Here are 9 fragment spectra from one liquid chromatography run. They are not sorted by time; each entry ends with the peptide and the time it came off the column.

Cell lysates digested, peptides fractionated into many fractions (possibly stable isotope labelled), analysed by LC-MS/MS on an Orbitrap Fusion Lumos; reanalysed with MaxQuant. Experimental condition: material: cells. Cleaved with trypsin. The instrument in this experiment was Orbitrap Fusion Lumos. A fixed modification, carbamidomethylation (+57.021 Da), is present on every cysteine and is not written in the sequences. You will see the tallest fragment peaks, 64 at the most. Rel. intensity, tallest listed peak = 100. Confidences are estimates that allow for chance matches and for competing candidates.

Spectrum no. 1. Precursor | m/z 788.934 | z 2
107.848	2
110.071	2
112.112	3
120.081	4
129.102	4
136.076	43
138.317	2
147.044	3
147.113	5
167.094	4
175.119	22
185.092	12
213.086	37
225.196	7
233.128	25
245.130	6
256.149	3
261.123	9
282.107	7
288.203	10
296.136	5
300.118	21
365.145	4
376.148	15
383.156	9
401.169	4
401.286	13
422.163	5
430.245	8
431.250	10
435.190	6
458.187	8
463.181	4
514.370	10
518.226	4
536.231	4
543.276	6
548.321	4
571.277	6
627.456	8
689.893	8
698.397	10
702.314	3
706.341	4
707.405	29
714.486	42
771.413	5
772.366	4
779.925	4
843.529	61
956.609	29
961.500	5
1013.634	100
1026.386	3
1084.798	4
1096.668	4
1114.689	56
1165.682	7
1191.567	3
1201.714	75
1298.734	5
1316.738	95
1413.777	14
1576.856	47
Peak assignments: y(1) (175.12), y(2) (288.20), y(3) (401.29), y(4) (514.37), y(5) (627.46), y(6) (714.49), y(7) (843.53), y(8) (956.61), y(9) (1013.63), y(10) (1114.69), y(11) (1201.71), y(12) (1316.74), y(13)^2+ (707.41), b(2) (261.12), b(3) (376.15), b(4) (463.18), y(10)-H2O (1096.67), y(12)-H2O (1298.73), y(13)-H2O^2+ (698.40), a(2) (233.13), a(4) (435.19), precursor-H2O^2+ (779.93), precursor (1576.86), internal-PD-CO (185.09), internal-PD (213.09), internal-PDS-H2O (282.11), internal-PDS (300.12), internal-PDST (401.17), internal-PDSTG (458.19), imm Y (136.08)
Best candidate: YPDSTGLESLLLLR
Certainty: high, 99%
Alternative assignments: none close
RT: 16.3 min

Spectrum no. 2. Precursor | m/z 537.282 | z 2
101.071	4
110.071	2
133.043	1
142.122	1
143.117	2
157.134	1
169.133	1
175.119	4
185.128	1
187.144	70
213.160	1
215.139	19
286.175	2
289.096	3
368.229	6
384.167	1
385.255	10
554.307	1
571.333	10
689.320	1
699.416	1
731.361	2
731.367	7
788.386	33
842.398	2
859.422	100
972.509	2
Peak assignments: y(1) (175.12), y(3) (385.26), y(4) (571.33), y(5) (731.37), y(6) (788.39), y(7) (859.42), y(8) (972.51), b(2) (215.14), b(3) (286.18), y(3)-NH3 (368.23), y(4)-NH3 (554.31), y(7)-NH3 (842.40), a(2) (187.14), internal-LA-CO (157.13), internal-LA (185.13), internal-AGC (289.10), imm C(cam) (133.04)
Best candidate: TLAGCWPLR
Certainty: high, 99%
Alternative assignments: none close
RT: 10.4 min

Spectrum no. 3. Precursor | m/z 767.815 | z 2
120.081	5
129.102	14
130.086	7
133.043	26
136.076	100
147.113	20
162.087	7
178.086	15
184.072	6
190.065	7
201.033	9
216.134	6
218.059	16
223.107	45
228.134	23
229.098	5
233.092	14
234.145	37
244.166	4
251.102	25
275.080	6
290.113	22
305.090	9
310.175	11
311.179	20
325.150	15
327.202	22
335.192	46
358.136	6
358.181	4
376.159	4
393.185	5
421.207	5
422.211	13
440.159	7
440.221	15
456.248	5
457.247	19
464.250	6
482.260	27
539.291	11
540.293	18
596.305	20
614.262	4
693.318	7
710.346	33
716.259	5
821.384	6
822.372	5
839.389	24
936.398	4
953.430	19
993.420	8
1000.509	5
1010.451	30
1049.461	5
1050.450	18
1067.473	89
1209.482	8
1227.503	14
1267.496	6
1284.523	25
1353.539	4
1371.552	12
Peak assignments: y(1) (147.11), y(2) (234.15), y(3) (335.19), y(4) (482.26), y(5) (596.31), y(6) (710.35), y(7) (839.39), y(8) (953.43), y(9) (1010.45), y(10) (1067.47), y(11) (1227.50), y(11)^2+ (614.26), y(12) (1284.52), y(13) (1371.55), b(2) (251.10), y(1)-H2O (129.10), y(1)-NH3 (130.09), y(2)-H2O (216.13), y(4)-H2O (464.25), y(6)-NH3 (693.32), y(7)-H2O (821.38), y(8)-NH3 (936.40), y(9)-NH3 (993.42), y(10)-H2O (1049.46), y(10)-NH3 (1050.45), y(11)-H2O (1209.48), y(12)-NH3 (1267.50), y(13)-H2O (1353.54), b(2)-H2O (233.09), b(3)-H2O (290.11), a(2) (223.11), internal-GC-CO (190.07), internal-GC (218.06), internal-GCG (275.08), internal-SGC (305.09), internal-NEN (358.14), internal-NNF (376.16), imm F (120.08), imm C(cam) (133.04), imm Y (136.08)
Best candidate: YSGCGGNENNFTSK
Certainty: high, 99%
Alternative assignments: none close
RT: 4.2 min

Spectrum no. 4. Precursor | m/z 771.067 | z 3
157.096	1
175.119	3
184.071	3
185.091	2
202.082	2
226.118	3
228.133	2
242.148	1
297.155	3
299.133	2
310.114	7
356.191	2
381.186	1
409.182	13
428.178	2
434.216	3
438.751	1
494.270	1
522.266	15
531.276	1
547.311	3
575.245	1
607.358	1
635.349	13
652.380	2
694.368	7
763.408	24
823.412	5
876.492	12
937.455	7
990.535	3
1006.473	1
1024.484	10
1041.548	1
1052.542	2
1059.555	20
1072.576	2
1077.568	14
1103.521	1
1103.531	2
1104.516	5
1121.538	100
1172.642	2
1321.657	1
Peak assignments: y(1) (175.12), y(3) (434.22), y(5) (694.37), y(6) (823.41), y(7) (937.46), y(8) (1024.48), y(9) (1121.54), y(11) (1321.66), b(3) (310.11), b(4) (409.18), b(5) (522.27), b(6) (635.35), b(7) (763.41), b(8) (876.49), b(8)^2+ (438.75), b(9) (990.54), b(10) (1077.57), y(8)-H2O (1006.47), y(9)-H2O (1103.53), y(9)-NH3 (1104.52), b(10)-H2O (1059.56), b(11)-H2O (1172.64), a(4) (381.19), a(5) (494.27), a(6) (607.36), internal-PS-CO (157.10), internal-NS-H2O (184.07), internal-PS (185.09), internal-NS (202.08), internal-LN (228.13), internal-LQ (242.15), internal-PSN (299.13), internal-QLN (356.19), internal-PSNE (428.18), internal-PSNEF (575.25)
Best candidate: DGHVILQLNSIPSNEFLCVR
Certainty: high, 99%
Alternative assignments: none close
RT: 14.6 min

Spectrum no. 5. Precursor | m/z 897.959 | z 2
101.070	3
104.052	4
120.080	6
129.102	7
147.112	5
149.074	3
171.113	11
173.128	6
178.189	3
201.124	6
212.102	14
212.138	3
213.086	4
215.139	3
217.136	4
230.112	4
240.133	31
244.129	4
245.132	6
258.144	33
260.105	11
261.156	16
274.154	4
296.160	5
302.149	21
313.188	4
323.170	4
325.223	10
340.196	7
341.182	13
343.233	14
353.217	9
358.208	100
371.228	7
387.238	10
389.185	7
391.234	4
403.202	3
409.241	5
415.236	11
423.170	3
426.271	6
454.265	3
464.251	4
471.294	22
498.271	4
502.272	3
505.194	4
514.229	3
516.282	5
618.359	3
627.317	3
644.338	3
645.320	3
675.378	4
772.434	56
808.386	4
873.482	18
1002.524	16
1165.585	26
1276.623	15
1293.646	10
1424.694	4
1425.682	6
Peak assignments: y(1) (147.11), y(2) (261.16), y(3) (358.21), y(4) (471.29), y(5) (618.36), y(6) (675.38), y(7) (772.43), y(8) (873.48), y(9) (1002.52), y(10) (1165.59), y(11) (1293.65), y(12) (1424.69), b(2) (171.11), b(3) (258.14), b(4) (371.23), b(5) (502.27), y(1)-H2O (129.10), y(2)-NH3 (244.13), y(3)-H2O (340.20), y(3)-NH3 (341.18), y(4)-NH3 (454.27), y(11)-NH3 (1276.62), b(3)-H2O (240.13), b(4)-H2O (353.22), a(4) (343.23), internal-SL-CO (173.13), internal-SL (201.12), internal-PN (212.10), internal-LM-CO (217.14), internal-LM (245.13), internal-MQ (260.11), internal-PGF (302.15), internal-GSLM (389.19), internal-PGFL (415.24), internal-MQY (423.17), imm Q (101.07), imm M (104.05), imm F (120.08)
Best candidate: LGSLMQYETPGFLPNK
Certainty: high, 99%
Alternative assignments: none close
RT: 13.2 min

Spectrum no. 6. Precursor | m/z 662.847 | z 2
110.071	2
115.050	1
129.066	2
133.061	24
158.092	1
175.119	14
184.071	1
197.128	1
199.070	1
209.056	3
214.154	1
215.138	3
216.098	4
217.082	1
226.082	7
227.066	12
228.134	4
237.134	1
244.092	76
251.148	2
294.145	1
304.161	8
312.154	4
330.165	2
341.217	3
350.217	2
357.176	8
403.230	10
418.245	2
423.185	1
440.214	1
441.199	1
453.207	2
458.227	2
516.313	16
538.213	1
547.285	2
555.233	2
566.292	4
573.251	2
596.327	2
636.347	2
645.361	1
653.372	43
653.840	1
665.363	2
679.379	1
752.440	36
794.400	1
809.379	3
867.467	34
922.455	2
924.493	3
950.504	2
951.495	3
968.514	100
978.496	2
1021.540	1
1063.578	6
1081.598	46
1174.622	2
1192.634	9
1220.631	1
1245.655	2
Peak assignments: y(1) (175.12), y(2) (304.16), y(3) (403.23), y(4) (516.31), y(5) (653.37), y(6) (752.44), y(7) (867.47), y(8) (968.51), y(9) (1081.60), b(2) (244.09), b(3) (357.18), b(4) (458.23), b(5) (573.25), b(7) (809.38), b(8) (922.46), y(1)-NH3 (158.09), y(5)-NH3 (636.35), y(8)-H2O (950.50), y(8)-NH3 (951.50), y(10)-NH3 (1192.63), y(10)-H2O^2+ (596.33), b(2)-H2O (226.08), b(2)-NH3 (227.07), b(4)-H2O (440.21), b(4)-NH3 (441.20), a(2) (216.10), precursor-H2O^2+ (653.84), internal-IT-H2O (197.13), internal-TD-H2O (199.07), internal-IT (215.14), internal-TD (217.08), internal-VH (237.13), internal-HL (251.15), internal-ITD-H2O (312.15), internal-ITD (330.17), internal-VHL (350.22), internal-TDVH (453.21), imm H (110.07)
Best candidate: DQITDVHLVER
Certainty: high, 99%
Alternative assignments: none close
RT: 8.3 min

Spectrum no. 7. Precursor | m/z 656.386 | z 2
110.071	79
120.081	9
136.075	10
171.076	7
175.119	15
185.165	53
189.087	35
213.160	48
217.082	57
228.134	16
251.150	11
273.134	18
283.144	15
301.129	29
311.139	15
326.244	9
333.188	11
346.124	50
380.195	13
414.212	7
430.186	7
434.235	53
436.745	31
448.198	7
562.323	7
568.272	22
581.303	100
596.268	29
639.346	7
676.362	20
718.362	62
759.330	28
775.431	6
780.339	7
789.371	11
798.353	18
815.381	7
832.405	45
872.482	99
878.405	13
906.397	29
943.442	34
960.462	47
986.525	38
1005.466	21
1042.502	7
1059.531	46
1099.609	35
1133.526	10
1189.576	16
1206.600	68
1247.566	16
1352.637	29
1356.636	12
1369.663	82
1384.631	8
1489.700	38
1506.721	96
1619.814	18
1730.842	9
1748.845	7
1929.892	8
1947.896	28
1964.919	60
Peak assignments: y(5) (562.32), y(6) (676.36), y(7) (775.43), y(8) (872.48), y(8)^2+ (436.75), y(9) (986.53), y(10) (1099.61), b(2) (213.16), b(3) (326.24), a(2) (185.17)
Best candidate: VILNPVNTNLSK
Certainty: high, 99%
Alternative assignments: none close
RT: 9.6 min

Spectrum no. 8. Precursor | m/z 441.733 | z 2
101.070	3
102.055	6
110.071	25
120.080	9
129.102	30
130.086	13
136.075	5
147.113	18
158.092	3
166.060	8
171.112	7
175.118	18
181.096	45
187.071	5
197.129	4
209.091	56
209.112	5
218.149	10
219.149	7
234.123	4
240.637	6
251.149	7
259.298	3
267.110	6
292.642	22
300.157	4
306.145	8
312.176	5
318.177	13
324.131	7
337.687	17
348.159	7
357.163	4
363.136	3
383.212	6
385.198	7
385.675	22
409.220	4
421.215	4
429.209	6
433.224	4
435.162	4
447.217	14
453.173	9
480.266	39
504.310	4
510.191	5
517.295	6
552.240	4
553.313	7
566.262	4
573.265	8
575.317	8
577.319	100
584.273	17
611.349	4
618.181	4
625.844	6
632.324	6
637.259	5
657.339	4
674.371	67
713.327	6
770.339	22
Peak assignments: y(1) (175.12), y(2) (312.18), y(3) (383.21), y(4) (480.27), y(4)^2+ (240.64), y(5) (577.32), y(6) (674.37), y(6)^2+ (337.69), b(2) (209.09), b(3) (306.15), y(1)-NH3 (158.09), y(6)-NH3 (657.34), a(2) (181.10), imm Q (101.07), imm H (110.07)
Best candidate: [Gln->pyro-Glu]-QPPPPAHR
Certainty: high, 99%
Alternative assignments: none close
RT: 3.5 min

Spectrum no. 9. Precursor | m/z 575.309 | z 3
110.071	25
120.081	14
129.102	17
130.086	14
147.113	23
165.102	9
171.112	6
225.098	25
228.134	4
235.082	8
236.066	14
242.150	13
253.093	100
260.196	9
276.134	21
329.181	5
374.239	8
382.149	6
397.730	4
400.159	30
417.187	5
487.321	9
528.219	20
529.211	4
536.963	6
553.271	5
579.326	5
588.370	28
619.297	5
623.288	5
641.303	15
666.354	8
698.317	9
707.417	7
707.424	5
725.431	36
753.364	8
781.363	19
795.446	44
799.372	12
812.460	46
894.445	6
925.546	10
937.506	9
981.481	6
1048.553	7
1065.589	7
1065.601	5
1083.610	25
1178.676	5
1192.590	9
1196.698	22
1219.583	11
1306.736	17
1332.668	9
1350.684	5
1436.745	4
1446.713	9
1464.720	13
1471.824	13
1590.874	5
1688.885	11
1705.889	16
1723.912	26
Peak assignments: y(1) (147.11), y(2) (260.20), y(3) (374.24), y(4) (487.32), y(5) (588.37), y(6) (725.43), y(7) (812.46), y(8) (925.55), y(10) (1083.61), y(11) (1196.70), y(13) (1471.82), y(14)^3+ (536.96), b(2) (253.09), b(3) (400.16), b(4) (528.22), b(5) (641.30), b(7) (799.37), b(11)^2+ (619.30), b(12) (1350.68), b(13) (1464.72), y(1)-H2O (129.10), y(1)-NH3 (130.09), y(6)-H2O (707.42), y(7)-H2O^2+ (397.73), y(10)-H2O (1065.60), y(11)-H2O (1178.68), y(12)-H2O (1306.74), y(14)-H2O (1590.87), b(2)-H2O (235.08), b(3)-H2O (382.15), b(5)-H2O (623.29), b(7)-H2O (781.36), b(8)-H2O (894.45), b(9)-H2O (981.48), b(11)-H2O (1219.58), b(12)-H2O (1332.67), b(13)-H2O (1446.71), a(2) (225.10), precursor (1723.91), internal-LG (171.11), internal-LN (228.13), internal-QL (242.15), internal-FQ (276.13), internal-TLN (329.18), imm H (110.07), imm F (120.08)
Best candidate: DHFQLGTLSHTLNIK
Certainty: high, 99%
Alternative assignments: none close
RT: 10.3 min